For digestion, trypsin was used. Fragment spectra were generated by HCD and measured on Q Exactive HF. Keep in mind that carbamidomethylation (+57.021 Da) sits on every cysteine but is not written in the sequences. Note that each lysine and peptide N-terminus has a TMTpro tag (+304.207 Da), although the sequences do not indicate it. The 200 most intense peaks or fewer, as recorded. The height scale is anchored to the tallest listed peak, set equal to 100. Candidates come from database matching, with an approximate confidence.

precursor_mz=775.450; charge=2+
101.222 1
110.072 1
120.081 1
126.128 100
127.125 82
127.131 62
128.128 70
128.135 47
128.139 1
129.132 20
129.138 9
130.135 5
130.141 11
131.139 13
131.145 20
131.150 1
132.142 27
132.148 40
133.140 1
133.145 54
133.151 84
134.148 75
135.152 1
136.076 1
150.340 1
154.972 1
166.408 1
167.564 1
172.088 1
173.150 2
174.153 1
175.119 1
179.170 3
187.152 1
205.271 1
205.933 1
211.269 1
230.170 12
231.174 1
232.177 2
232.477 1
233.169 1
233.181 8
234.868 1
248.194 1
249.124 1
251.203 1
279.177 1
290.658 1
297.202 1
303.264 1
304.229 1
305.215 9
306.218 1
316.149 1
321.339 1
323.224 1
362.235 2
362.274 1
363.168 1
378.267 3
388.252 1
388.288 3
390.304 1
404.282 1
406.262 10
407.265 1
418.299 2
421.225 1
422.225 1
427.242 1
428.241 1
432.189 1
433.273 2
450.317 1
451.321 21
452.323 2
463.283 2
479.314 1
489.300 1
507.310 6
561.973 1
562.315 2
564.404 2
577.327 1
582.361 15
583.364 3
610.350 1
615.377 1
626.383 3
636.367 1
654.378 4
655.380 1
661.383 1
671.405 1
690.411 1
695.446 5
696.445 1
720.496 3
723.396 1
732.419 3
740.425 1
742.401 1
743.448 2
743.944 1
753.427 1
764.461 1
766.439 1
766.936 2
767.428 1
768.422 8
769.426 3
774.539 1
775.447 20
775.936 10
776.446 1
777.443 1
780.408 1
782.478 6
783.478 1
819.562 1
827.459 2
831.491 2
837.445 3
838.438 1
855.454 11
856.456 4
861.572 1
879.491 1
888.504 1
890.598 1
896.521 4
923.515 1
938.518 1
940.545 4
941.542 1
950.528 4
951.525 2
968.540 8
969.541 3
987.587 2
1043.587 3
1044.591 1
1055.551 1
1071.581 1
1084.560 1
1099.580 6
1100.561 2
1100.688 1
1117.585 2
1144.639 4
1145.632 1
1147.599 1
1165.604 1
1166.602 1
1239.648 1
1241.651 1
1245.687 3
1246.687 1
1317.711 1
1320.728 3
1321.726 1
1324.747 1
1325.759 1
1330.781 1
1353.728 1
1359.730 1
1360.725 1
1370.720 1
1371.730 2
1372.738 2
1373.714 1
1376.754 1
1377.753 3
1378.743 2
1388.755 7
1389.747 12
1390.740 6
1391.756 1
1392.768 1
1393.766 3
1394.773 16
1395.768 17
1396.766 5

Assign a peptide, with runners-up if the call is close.
- TTFNSIMK (prob. 99%)

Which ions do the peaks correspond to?
120.081 [imm F], 126.128 [reporter ion], 127.125 [reporter ion], 127.131 [reporter ion], 128.128 [reporter ion], 128.135 [reporter ion], 128.139 [reporter ion], 129.132 [reporter ion], 129.138 [reporter ion], 130.135 [reporter ion], 130.141 [reporter ion], 131.139 [reporter ion], 131.145 [reporter ion], 131.150 [reporter ion], 132.142 [reporter ion], 132.148 [reporter ion], 133.140 [reporter ion], 133.145 [reporter ion], 133.151 [reporter ion], 134.148 [reporter ion], 135.152 [reporter ion], 249.124 [internal TF], 305.215 [tag ion], 306.218 [tag ion M+1], 363.168 [internal TFN], 378.267 [a1+], 406.262 [b1+], 407.265 [b1+ M+1], 451.321 [y1+], 452.323 [y1+ M+1], 479.314 [a2+], 489.300 [b2-H2O+], 507.310 [b2+], 582.361 [y2+], 583.364 [y2+ M+1], 626.383 [a3+], 636.367 [b3-H2O+], 654.378 [b3+], 655.380 [b3+ M+1], 695.446 [y3+], 696.445 [y3+ M+1], 740.425 [a4+], 764.461 [y4-H2O+], 766.439 [precursor-H2O++], 766.936 [precursor-NH3++], 768.422 [b4+], 769.426 [b4+ M+1], 775.447 [precursor++], 782.478 [y4+], 783.478 [y4+ M+1], 827.459 [a5+], 837.445 [b5-H2O+], 855.454 [b5+], 856.456 [b5+ M+1], 879.491 [y5-NH3+], 896.521 [y5+], 940.545 [a6+], 941.542 [a6+ M+1], 950.528 [b6-H2O+], 951.525 [b6-H2O+ M+1], 968.540 [b6+], 969.541 [b6+ M+1], 1043.587 [y6+], 1044.591 [y6+ M+1], 1071.581 [a7+], 1099.580 [b7+], 1144.639 [y7+]

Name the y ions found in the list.
y1, y2, y3, y4, y5, y6 and y7.

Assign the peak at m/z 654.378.
m/z 654.378 represents b3+, namely the first 3 residues (TTF), charge 1+.

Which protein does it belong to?
Actin, cytoplasmic 2 (ACTG1, P63261), residues 277 to 284 (shared; other genes: 6).

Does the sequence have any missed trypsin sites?
Zero.